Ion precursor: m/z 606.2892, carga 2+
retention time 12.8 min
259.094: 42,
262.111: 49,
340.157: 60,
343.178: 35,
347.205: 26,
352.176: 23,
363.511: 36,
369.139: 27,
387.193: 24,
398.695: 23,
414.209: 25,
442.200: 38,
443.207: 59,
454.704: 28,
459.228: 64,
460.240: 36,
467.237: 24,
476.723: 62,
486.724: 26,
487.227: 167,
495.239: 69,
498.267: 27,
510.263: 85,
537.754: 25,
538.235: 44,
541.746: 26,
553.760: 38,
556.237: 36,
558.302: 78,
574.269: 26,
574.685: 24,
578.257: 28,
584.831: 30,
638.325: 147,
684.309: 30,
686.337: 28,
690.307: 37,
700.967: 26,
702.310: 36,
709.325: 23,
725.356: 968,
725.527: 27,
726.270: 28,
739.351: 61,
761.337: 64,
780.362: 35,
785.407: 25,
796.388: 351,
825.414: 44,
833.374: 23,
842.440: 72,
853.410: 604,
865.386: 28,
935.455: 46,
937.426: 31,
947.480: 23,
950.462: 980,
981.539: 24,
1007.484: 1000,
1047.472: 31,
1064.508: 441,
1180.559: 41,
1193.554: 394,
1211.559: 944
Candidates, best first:
  FGGPGASQYATR - 0.99
Elemental formula: C53H78N16O17
Theoretical neutral mass: 1210.5731 Da
Mass error: -7.6 ppm
Matched intensity: 63%
Bonds covered: 9 of 11
Protein: K Homology domain-containing protein (PDIGIT_LOCUS12129, A0A9W4XY36)
Species: Periconia digitata
Residues whose order the peaks leave open: A10-R12
Annotation: 347.21 = y3; 510.26 = y4; 638.33 = y5; 725.36 = y6; 796.39 = y7; 398.70 = y7^2; 853.41 = y8; 950.46 = y9; 1007.48 = y10; 1064.51 = y11; 487.23 = b6; 574.27 = b7; 702.31 = b8; 865.39 = b9; 495.24 = y10-H2O^2; 1047.47 = y11-NH3; 556.24 = b7-H2O; 684.31 = b8-H2O

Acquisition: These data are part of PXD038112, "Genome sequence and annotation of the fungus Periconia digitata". The sample is from Periconia digitata. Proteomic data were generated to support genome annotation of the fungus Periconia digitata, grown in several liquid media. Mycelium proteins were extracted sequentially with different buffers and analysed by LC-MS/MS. Sample details: strain: Y3 (CNCM I-4278); material: mycelium. The peptides result from digestion with trypsin. Recorded on timsTOF Pro.